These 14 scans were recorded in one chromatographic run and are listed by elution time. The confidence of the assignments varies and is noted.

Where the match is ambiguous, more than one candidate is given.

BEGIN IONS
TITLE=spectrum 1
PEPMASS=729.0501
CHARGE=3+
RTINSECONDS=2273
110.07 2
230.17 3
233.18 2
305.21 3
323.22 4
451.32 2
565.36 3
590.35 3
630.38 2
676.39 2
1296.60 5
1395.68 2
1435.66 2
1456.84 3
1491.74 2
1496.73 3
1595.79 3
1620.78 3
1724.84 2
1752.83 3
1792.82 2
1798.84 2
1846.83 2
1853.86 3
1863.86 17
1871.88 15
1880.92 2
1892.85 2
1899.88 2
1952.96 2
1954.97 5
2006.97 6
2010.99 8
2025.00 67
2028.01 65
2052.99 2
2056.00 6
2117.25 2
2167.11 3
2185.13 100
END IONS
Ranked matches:
1. (+304.21)-GVEVTVGHEQEEGGK(+304.21), carrying a sodium ion in place of a proton (+21.982 Da) at an undetermined site (prob. 40%)
Fragment assignments:
451.32  y1
565.36  y3
1296.60  y9
1395.68  y10
1496.73  y11
1595.79  y12
1724.84  y13
590.35  b3
1491.74  b11
1620.78  b12
676.39  y4-H2O
2185.13  parent
110.07  imm. H
305.21  tag ion

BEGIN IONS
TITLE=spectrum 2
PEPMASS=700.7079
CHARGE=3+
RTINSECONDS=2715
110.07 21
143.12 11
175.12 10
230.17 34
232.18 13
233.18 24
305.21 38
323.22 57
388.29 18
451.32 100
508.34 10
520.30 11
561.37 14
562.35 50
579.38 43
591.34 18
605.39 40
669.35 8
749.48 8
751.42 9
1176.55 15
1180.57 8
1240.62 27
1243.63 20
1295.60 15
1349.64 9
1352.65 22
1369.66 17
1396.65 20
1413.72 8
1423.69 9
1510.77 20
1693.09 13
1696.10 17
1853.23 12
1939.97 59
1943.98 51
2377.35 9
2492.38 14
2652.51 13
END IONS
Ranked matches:
1. (+304.21)-NTAPPTEEETVPGK(+304.21) + a sodium ion in place of a proton (+21.982 Da) (site open) (prob. 90%)
Fragment assignments:
451.32  y1
508.34  y2
605.39  y3
520.30  b2
591.34  b3
1295.60  b9
1396.65  b10
305.21  tag ion

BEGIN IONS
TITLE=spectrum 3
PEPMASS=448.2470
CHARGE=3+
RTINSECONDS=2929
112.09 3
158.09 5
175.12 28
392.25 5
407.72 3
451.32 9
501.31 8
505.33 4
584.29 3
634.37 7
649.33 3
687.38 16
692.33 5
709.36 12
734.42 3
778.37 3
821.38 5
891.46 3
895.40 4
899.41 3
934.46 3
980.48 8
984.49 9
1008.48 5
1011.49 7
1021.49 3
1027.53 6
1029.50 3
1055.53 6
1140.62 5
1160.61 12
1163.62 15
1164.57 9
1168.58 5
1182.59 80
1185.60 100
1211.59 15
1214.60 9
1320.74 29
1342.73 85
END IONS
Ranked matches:
1. (+304.21)-SLEGEAAALR with a sodium ion in place of a proton (+21.982 Da) (unlocalised) (prob. 90%)
Fragment assignments:
175.12  y1
501.31  y5
709.36  y7
392.25  b1
505.33  b2
634.37  b3
984.49  b7
1055.53  b8
158.09  y1-NH3
692.33  y7-NH3
821.38  y8-NH3
934.46  y9-NH3
1027.53  a8
1342.73  parent
112.09  imm. R-NH3

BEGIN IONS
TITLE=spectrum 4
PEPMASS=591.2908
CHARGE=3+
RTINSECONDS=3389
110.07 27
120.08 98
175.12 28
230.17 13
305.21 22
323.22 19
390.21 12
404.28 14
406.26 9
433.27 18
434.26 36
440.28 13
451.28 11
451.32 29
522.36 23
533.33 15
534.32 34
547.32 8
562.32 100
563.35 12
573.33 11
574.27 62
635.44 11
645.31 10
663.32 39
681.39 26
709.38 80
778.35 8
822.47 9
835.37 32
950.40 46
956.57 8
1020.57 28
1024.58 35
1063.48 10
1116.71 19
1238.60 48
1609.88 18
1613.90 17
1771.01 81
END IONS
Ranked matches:
1. (+304.21)-EQFLDGDAW(+15.99)TNR (prob. 75%)
Fragment assignments:
175.12  y1
390.21  y3
663.32  y5
778.35  y6
835.37  y7
950.40  y8
1063.48  y9
434.26  b1
562.32  b2
709.38  b3
822.47  b4
574.27  y4-H2O
645.31  y5-H2O
406.26  a1
534.32  a2
681.39  a3
120.08  imm. F
305.21  tag ion

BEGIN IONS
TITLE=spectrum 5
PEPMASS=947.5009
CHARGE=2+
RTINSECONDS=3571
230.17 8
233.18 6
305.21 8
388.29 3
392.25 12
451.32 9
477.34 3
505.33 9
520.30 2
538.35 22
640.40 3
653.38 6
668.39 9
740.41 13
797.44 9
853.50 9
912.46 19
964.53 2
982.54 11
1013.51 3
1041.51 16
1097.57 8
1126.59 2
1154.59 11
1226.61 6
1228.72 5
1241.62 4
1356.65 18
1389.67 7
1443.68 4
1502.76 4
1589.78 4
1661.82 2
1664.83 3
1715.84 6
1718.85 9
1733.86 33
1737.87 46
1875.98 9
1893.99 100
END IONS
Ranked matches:
1. (+304.21)-SLYEDELSDSK(+304.21) (prob. 99%)
Fragment assignments:
451.32  y1
538.35  y2
653.38  y3
740.41  y4
853.50  y5
982.54  y6
1097.57  y7
1226.61  y8
1389.67  y9
1502.76  y10
392.25  b1
505.33  b2
668.39  b3
797.44  b4
912.46  b5
1041.51  b6
1154.59  b7
1241.62  b8
1356.65  b9
1443.68  b10
964.53  y6-H2O
477.34  a2
640.40  a3
1013.51  a6
1126.59  a7
1893.99  parent
305.21  tag ion

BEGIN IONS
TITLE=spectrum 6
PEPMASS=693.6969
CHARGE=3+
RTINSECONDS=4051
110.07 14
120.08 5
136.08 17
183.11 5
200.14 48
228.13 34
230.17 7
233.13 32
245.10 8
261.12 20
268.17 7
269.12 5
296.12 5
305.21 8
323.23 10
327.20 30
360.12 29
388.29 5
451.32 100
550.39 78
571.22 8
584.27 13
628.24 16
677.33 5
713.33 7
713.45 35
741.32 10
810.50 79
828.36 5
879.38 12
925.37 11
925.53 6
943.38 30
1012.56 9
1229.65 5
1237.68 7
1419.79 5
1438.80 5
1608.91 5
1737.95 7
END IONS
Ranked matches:
1. NLVPM(+15.99)DPNGLSDPYVK(+304.21) (prob. 75%)
2. NLVP(+15.99)MDPNGLSDPYVK(+304.21) (prob. 10%)
3. NLVPMDP(+15.99)NGLSDPYVK(+304.21) (prob. 10%)
Fragment assignments for the first candidate:
451.32  y1
550.39  y2
713.45  y3
810.50  y4
925.53  y5
1012.56  y6
228.13  b2
327.20  b3
200.14  a2
233.13  int. PY-CO
245.10  int. PM(+15.99)
261.12  int. PY
269.12  int. PNG
360.12  int. PM(+15.99)D
571.22  int. PM(+15.99)DPN
584.27  int. PNGLSD
628.24  int. PM(+15.99)DPNG
136.08  imm. Y
305.21  tag ion

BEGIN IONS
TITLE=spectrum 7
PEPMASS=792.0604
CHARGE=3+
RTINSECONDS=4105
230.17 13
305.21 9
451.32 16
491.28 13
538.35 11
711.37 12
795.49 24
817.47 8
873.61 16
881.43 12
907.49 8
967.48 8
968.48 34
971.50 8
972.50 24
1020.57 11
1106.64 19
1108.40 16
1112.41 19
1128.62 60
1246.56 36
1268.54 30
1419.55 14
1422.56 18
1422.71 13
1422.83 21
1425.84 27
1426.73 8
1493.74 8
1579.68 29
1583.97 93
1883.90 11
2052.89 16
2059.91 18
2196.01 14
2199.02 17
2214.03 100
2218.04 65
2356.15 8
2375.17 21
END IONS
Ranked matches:
1. (+304.21)-ADNFEYSDPVDGSISK(+304.21) + a sodium ion in place of a proton (+21.982 Da) (site open) (prob. 40%)
Fragment assignments:
451.32  y1
538.35  y2
795.49  y5
1106.64  y8
1493.74  y11
1883.90  y14
491.28  b2
881.43  b5
1268.54  b8
1579.68  b11
305.21  tag ion

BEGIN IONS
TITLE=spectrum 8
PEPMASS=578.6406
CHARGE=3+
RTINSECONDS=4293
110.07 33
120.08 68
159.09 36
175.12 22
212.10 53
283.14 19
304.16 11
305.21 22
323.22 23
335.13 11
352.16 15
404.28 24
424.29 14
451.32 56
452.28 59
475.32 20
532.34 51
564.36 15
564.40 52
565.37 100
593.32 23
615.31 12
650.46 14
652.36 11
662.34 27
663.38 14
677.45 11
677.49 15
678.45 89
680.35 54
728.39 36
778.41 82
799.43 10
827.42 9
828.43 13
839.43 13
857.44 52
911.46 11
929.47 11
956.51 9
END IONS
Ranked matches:
1. (+304.21)-VAGMDVELT(-18.01)VEER (prob. 60%)
2. (+304.21)-VAGMDVELTVE(-18.01)ER (prob. 25%)
Fragment assignments for the first candidate:
175.12  y1
304.16  y2
615.31  y5
728.39  y6
857.44  y7
956.51  y8
404.28  b1
475.32  b2
532.34  b3
663.38  b4
778.41  b5
839.43  y7-H2O
305.21  tag ion

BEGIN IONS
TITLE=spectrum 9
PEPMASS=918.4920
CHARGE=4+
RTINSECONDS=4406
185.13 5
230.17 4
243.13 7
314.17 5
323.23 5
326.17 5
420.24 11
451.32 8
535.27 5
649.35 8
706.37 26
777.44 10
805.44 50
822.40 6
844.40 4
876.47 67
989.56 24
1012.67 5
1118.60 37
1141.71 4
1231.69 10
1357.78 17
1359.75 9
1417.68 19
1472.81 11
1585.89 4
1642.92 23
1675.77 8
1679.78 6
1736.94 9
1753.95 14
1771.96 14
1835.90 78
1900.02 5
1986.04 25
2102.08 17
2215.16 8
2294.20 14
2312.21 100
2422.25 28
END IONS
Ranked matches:
1. (+304.21)-TQDGVALEIQPLN(+0.98)SQEGLDSEEK(+304.21)EK(+304.21) (prob. 90%)
Fragment assignments:
451.32  y1
1012.67  y3
1141.71  y4
1357.78  y6
1472.81  y7
1585.89  y8
1642.92  y9
2102.08  y13
2215.16  y14
2312.21  y15
649.35  b3
706.37  b4
805.44  b5
876.47  b6
989.56  b7
1118.60  b8
1231.69  b9
1359.75  b10
2294.20  y15-H2O
2422.25  y16-H2O
777.44  a5
185.13  int. AL
243.13  int. LE
314.17  int. ALE
326.17  int. PLN(+0.98)

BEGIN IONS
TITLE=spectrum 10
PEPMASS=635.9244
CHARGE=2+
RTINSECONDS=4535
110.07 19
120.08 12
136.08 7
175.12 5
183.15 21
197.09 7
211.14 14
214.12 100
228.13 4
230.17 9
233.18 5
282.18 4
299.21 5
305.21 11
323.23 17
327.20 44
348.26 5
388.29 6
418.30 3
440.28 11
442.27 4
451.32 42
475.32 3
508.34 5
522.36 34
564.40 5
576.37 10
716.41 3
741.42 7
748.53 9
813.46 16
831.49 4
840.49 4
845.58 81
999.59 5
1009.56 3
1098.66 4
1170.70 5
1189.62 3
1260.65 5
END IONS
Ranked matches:
1. VNIVPILAK(+304.21) (prob. 50%)
2. VNIVPLIAK(+304.21) (prob. 50%)
Fragment assignments for the first candidate:
451.32  y1
522.36  y2
748.53  y4
845.58  y5
214.12  b2
327.20  b3
197.09  b2-NH3
299.21  a3
183.15  int. PI-CO
211.14  int. PI
228.13  int. NI
305.21  tag ion

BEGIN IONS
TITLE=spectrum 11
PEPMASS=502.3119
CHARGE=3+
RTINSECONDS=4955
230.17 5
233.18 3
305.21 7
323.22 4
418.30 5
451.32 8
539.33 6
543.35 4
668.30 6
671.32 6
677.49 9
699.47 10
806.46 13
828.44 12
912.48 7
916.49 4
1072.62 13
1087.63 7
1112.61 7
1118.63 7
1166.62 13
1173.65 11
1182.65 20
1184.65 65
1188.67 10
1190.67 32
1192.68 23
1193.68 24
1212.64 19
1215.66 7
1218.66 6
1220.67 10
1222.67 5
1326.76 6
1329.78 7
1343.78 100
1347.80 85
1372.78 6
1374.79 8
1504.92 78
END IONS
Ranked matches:
1. (+304.21)-ISVSDLLK(+304.21) and a sodium ion in place of a proton (+21.982 Da), position not fixed by the fragments (prob. 25%)
Fragment assignments:
451.32  y1
677.49  y3
1087.63  y7
418.30  b1
828.44  b5
1504.92  parent
305.21  tag ion

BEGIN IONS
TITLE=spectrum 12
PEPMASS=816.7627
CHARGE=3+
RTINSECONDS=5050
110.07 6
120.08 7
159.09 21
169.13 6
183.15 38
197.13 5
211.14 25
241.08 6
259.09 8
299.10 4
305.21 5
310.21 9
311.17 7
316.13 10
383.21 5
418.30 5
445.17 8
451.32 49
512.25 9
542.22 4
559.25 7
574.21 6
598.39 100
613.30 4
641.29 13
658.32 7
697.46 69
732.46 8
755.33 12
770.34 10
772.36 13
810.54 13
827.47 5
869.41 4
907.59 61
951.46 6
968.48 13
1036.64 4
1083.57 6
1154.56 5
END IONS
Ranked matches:
1. TSQGNAVNPVWEEEPIVFK(+304.21) (prob. 99%)
Fragment assignments:
451.32  y1
598.39  y2
697.46  y3
810.54  y4
907.59  y5
1036.64  y6
559.25  b6
658.32  b7
772.36  b8
869.41  b9
968.48  b10
1154.56  b11
542.22  b6-NH3
641.29  b7-NH3
755.33  b8-NH3
951.46  b10-NH3
169.13  int. PV-CO
183.15  int. PI-CO
197.13  int. PV
211.14  int. PI
241.08  int. EE-H2O
259.09  int. EE
310.21  int. PIV
311.17  int. VNP
316.13  int. WE
383.21  int. PVW
445.17  int. WEE
512.25  int. PVWE
574.21  int. WEEE
770.34  int. PVWEEE
120.08  imm. F
159.09  imm. W
305.21  tag ion

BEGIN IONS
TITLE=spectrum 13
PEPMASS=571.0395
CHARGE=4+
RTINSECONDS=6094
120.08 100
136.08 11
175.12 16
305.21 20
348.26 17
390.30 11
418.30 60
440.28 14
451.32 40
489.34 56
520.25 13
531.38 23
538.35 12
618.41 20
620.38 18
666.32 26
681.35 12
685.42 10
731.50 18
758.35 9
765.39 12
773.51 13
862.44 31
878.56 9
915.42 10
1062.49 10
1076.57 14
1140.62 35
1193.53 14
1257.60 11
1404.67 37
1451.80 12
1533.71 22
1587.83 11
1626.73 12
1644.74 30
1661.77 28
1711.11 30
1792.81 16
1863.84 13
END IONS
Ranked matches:
1. (+304.21)-LAMQEFMILPVGAESFR + a calcium ion in place of two protons (+37.947 Da) (site open) (prob. 90%)
Fragment assignments:
175.12  y1
666.32  y6
765.39  y7
862.44  y8
1533.71  y13
1661.77  y14
1792.81  y15
1863.84  y16
418.30  b1
489.34  b2
620.38  b3
915.42  b5
1062.49  b6
1193.53  b7
520.25  y4-H2O
758.35  y13-H2O²⁺
1644.74  y14-NH3
390.30  a1
120.08  imm. F
305.21  tag ion

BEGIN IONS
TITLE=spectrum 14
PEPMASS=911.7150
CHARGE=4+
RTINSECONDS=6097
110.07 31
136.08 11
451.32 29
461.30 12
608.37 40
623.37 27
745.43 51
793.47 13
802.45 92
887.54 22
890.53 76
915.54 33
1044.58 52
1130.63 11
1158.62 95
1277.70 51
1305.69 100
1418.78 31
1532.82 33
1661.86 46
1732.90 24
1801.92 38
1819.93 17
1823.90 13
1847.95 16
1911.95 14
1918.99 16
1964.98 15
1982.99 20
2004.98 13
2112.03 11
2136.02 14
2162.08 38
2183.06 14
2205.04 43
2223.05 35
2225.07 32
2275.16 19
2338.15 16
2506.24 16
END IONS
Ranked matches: no confident match

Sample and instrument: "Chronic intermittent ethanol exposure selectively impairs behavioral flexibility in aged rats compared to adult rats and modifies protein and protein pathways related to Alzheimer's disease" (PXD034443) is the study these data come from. In terms of species, the sample is from Rattus norvegicus. Sample conditions: material: hippocampus; time: aged (70 weeks old at start); tmt mix: ethanol gavage and water gavage rats; fraction: 15. Peptides were produced with trypsin as the protease. Acquisition instrument: Q Exactive HF.